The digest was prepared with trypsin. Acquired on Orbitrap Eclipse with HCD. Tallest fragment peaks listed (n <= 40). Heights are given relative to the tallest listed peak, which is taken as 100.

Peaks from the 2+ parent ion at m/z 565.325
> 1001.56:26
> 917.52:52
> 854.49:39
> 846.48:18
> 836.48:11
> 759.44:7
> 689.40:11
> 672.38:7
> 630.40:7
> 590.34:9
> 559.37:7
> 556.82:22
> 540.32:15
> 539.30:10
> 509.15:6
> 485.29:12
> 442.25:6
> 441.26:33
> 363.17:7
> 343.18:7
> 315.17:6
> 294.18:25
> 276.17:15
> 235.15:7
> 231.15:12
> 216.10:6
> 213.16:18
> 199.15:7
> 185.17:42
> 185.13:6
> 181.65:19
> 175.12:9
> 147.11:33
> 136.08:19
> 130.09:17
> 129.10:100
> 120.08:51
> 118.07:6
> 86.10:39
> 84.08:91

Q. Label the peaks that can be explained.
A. 147.11 (y1 +K), 294.18 (y2 +F), 441.26 (y3 +F), 540.32 (y4 +V), 854.49 (y7 +TNV), 1001.56 (y8 +F), 276.17 (b2 +KF), 590.34 (b5 +TNV), 836.48 (b7 +VF), 129.10 (y1-H2O), 130.09 (y1-NH3), 672.38 (b6-NH3), 556.82 (parent-NH3(2+)), 315.17 (internal TNV), 84.08 (Imm-K-NH3), 120.08 (Imm-F)

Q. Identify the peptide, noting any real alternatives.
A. KFTNVVFFK (99%)
Probable second peptide in the scan: VIASEALSAIR [z=2] - 175.12 (y1), 213.16 (b2), 559.37 (y5), 630.40 (y6), 846.48 (y8), 917.52 (y9)